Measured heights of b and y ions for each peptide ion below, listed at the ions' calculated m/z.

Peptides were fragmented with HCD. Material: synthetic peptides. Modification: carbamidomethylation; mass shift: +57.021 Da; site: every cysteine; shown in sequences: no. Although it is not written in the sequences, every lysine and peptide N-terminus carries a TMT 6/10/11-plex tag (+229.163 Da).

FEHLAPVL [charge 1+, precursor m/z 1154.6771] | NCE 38
328.2231 20 y3
377.2386 210 b1
399.2602 10 y4
506.2812 729 b2
643.3401 999 b3
756.4242 400 b4
827.4613 180 b5
924.5141 20 b6

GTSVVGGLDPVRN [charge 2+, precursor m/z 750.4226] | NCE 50
133.0608 10 y1
287.1917 180 b1
289.1619 180 y2
388.2393 280 b2
475.2714 549 b3
485.2831 999 y4
574.3398 340 b4
673.4082 80 b5
730.4297 80 b6
787.4511 80 b7
900.5352 10 b8
1015.5621 30 b9

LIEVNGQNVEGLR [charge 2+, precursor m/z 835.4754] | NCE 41
175.1190 639 y1
288.2030 70 y2
343.2543 999 b1
345.2245 589 y3
456.3383 430 b2
474.2671 90 y4
573.3355 90 y5
585.3809 849 b3
684.4493 290 b4
687.3784 60 y6
798.4922 170 b5
815.4370 40 y7
855.5137 110 b6
872.4584 110 y8
983.5723 100 b7
986.5014 120 y9
1085.5698 170 y10
1097.6152 90 b8
1214.6124 140 y11
1327.6964 140 y12

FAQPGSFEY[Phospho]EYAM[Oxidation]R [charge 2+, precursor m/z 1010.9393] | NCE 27
175.1190 110 y1
322.1544 30 y2
377.2386 240 b1
393.1915 40 y3
448.2757 280 b2
556.2548 70 y4
576.3343 999 b3
673.3871 20 b4
723.2758 40 y11 2+
730.4086 60 b5
817.4406 60 b6
928.3270 50 y6
964.5090 40 b7
1093.5516 60 b8
1204.4381 20 y8
1291.4701 30 y9
1348.4916 30 y10
1445.5443 300 y11
1465.6238 60 b10
1628.6871 40 b11
1644.6400 50 y13
1699.7242 40 b12